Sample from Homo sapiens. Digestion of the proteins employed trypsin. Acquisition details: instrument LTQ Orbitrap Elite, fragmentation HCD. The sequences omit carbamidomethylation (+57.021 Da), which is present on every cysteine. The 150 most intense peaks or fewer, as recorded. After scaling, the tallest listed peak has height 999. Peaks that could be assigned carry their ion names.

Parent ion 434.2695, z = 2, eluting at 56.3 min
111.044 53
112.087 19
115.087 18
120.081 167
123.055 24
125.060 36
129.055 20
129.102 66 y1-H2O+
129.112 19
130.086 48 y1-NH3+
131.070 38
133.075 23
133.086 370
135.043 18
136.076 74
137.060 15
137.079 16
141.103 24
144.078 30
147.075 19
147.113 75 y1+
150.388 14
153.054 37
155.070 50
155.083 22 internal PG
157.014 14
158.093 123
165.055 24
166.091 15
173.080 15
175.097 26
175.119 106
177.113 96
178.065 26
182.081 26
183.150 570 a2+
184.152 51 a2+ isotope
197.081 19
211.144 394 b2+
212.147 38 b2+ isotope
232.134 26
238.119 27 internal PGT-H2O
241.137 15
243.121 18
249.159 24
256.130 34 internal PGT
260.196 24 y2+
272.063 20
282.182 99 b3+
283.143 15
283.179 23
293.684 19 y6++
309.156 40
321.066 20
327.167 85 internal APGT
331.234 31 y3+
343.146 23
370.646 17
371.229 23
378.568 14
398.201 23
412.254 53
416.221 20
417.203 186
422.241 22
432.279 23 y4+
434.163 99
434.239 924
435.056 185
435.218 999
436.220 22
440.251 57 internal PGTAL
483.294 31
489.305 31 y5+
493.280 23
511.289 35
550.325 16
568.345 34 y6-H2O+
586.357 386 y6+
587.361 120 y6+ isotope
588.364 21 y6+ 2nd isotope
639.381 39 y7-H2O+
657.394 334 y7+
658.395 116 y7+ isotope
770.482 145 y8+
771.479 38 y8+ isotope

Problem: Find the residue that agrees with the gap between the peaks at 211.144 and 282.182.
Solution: Observed 71.038, residue mass 71.037, matched to alanine (A).

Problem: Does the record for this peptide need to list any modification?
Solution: No modifications to list.

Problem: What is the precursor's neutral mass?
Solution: The value is 866.524 Da, the product of (m/z − 1.00728) and 2.

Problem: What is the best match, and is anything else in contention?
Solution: PLAPGTALK (99%)

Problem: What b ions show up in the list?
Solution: b2 and b3.